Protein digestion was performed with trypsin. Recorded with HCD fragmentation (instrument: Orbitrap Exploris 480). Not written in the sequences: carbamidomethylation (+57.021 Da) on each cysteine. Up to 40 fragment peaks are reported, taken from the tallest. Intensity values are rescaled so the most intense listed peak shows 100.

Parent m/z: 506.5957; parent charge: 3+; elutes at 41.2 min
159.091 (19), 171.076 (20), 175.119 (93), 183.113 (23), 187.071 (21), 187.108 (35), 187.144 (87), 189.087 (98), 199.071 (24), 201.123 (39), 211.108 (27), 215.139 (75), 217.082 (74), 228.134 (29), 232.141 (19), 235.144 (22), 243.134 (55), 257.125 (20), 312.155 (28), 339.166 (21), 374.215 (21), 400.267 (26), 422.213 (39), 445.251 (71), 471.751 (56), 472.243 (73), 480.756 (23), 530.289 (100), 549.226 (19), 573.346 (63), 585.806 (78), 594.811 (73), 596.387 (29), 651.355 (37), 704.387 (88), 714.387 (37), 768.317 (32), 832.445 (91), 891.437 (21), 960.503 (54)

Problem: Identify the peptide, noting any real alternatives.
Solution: DTIEVQQMKAQAR, probability 99%

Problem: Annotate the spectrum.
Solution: y1 175.119, y3 374.215, y4 445.251, y5 573.346, y6 704.387, y7 832.445, y8 960.503, y8++ 480.756, y9++ 530.289, y10++ 594.811, y11++ 651.355, b2 217.082, y8-NH3++ 472.243, y10-H2O++ 585.806, b2-H2O 199.071, b3-H2O 312.155, a2 189.087, internal-TI-CO 187.144, internal-TI 215.139, internal-VQ 228.134, internal-IE 243.134, internal-QQ 257.125

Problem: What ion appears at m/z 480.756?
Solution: m/z 480.756 is identified as y8++, representing the last 8 residues (QQMKAQAR), charge 2+.

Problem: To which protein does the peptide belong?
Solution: Moesin (MSN, P26038, Homo sapiens), residues 298 to 310 (shared; other genes: 2).